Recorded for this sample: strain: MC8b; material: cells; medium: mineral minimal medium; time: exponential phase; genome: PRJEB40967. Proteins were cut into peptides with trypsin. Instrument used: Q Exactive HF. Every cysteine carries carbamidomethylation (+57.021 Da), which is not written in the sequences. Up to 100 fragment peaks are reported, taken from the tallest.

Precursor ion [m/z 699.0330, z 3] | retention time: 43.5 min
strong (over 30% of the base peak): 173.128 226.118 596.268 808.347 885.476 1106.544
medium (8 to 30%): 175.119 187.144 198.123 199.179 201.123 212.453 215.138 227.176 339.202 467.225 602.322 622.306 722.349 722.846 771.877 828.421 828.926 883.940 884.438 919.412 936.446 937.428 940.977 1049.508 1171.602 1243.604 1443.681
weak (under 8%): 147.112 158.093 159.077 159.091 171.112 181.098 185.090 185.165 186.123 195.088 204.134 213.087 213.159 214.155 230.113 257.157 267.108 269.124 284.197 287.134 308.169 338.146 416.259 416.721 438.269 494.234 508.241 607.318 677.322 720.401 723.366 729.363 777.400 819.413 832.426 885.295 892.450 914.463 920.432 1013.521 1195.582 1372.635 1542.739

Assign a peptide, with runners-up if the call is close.
ITPQIVAEHGLKPDEYER
ID confidence: confident, 99%

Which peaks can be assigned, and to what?
226.12 is int. PQ | 808.35 is y6 | 1106.54 is y9 | 596.27 is y4 | 622.31 is y10 2+ | 828.93 is y14 2+ iso1 | 175.12 is y1 | 1243.60 is y10 | 187.14 is a2 | 339.20 is int. PQI | 936.45 is y7 | 828.42 is y14 2+ | 1443.68 is y12 | 771.88 is y13 2+ | 884.44 is y15-NH3 2+ iso1 | 722.85 is y12 2+ iso1 | 467.23 is y3 | 198.12 is int. PQ-CO | 722.35 is y12 2+ | 940.98 is y16 2+ | 883.94 is y15-NH3 2+ | 919.41 is y7-NH3 | 215.14 is b2 | 1542.74 is y13 | 171.11 is int. VA | 284.20 is a3 | 892.45 is y15 2+ | 438.27 is int. PQIV | 267.11 is int. EH | 287.13 is y2-NH3 | 185.17 is int. IV-CO | 195.09 is int. HG | 1372.64 is y11 | 158.09 is y1-NH3 | 213.16 is int. IV | 819.41 is y14-H2O 2+ | 185.09 is int. PD-CO | 308.17 is int. HGL | 338.15 is int. AEH | 213.09 is int. PD